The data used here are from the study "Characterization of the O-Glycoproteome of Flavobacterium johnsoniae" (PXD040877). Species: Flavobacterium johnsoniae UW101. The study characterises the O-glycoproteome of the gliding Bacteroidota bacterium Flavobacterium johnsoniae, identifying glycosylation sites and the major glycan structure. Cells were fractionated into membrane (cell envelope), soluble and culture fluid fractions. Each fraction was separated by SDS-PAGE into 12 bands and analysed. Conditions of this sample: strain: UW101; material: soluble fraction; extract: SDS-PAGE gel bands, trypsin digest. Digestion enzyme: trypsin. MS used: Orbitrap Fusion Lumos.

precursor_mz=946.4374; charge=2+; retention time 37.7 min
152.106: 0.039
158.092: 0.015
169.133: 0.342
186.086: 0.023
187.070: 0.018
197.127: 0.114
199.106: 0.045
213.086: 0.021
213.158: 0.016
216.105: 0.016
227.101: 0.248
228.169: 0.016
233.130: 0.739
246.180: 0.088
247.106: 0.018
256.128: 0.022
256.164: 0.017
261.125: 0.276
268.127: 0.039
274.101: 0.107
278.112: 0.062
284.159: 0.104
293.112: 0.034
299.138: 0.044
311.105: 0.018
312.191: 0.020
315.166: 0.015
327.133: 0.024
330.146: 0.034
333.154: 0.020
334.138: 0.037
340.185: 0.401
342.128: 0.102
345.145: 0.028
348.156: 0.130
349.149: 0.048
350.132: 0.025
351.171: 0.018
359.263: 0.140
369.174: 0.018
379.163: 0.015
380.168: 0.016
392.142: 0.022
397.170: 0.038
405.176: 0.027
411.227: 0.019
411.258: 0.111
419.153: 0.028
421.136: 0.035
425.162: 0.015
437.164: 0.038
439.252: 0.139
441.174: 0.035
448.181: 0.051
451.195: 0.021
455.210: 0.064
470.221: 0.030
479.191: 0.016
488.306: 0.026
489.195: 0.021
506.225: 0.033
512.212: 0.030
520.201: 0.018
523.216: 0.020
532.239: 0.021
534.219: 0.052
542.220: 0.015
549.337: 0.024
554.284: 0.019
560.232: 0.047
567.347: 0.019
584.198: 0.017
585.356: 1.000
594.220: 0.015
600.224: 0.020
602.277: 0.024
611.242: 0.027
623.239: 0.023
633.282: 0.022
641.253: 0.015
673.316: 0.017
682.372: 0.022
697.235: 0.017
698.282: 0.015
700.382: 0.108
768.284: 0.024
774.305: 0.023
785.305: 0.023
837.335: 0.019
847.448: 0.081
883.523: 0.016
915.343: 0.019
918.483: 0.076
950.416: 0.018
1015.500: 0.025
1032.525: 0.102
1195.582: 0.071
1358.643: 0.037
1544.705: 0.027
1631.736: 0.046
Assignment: M[Oxidation]ISGEYYNAFDPELVK
Confidence: confident, 99%
Explained intensity: 78%
Bond coverage: 13 of 15
Protein match: Transferase hexapeptide repeat containing protein (Fjoh_4918, A5FA49)
Protein's organism: Flavobacterium johnsoniae
Peak identities: 246.18 y2; 359.26 y3; 488.31 y4; 585.36 y5; 700.38 y6; 847.45 y7; 918.48 y8; 1032.53 y9; 1195.58 y10; 1358.64 y11; 1544.71 y13; 1631.74 y14; 261.13 b2; 348.16 b3; 405.18 b4; 534.22 b5; 228.17 y2-H2O; 567.35 y5-H2O; 682.37 y6-H2O; 1015.50 y9-NH3; 197.13 b2-CH4SO; 284.16 b3-CH4SO; 330.15 b3-H2O; 470.22 b5-CH4SO; 633.28 b6-CH4SO; 233.13 a2; 506.23 a5; 158.09 int NA-CO; 186.09 int NA; 187.07 int GE; 199.11 int PE-CO; 213.09 int DP; 213.16 int LV; 227.10 int PE; 274.10 int SGE; 278.11 int YN; 293.11 int EY; 299.14 int YY-CO; 327.13 int YY; 333.15 int NAF; 334.14 int AFD; 340.19 int PEL; 342.13 int DPE; 349.15 int YNA; 350.13 int GEY; 437.16 int SGEY; 439.25 int PELV; 441.17 int YYN; 448.18 int NAFD; 455.21 int DPEL; 489.20 int FDPE; 512.21 int YYNA